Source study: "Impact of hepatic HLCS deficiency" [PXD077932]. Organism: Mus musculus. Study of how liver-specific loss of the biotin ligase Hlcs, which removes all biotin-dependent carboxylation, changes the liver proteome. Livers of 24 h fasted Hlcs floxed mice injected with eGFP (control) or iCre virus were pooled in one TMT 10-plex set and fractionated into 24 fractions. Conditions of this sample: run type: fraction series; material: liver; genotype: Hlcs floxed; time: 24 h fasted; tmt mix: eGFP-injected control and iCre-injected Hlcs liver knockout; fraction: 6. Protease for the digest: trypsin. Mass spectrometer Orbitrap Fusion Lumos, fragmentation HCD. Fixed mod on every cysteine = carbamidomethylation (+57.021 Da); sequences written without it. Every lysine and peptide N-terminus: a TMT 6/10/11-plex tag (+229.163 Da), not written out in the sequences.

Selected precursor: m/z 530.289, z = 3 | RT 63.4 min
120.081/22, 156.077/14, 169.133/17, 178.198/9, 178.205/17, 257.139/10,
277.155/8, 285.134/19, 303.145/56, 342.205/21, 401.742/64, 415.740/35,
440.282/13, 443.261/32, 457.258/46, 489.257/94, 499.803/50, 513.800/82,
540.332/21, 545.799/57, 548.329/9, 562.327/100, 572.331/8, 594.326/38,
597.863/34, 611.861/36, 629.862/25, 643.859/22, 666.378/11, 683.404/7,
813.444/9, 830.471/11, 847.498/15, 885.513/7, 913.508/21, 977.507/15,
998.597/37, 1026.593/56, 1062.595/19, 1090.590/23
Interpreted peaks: 120.081 is immonium F | 285.134 is y2-H2O | 303.145 is y2 | 342.205 is b4^2 | 415.740 is b5^2 | 440.282 is b2-NH3 | 489.257 is b6^2 | 545.799 is b7^2 | 594.326 is b8^2 | 643.859 is b9^2 | 666.378 is b4-NH3 | 683.404 is b4 | 813.444 is b5-NH3 | 830.471 is b5 | 913.508 is b6-CH4SO | 977.507 is b6 | 1026.593 is b7-CH4SO | 1062.595 is a7 | 1090.590 is b7
Leading candidate: ARPEFM[+15.9949]LPVHF, almost certain
Modifications: oxidation on M6
Calculated mass: 1587.8435 Da
Source protein: Glycogen phosphorylase, liver form (Pygl, Q9ET01)
Neutral mass: 1587.845 Da
Order taken from the database: A1-E4, H10-F11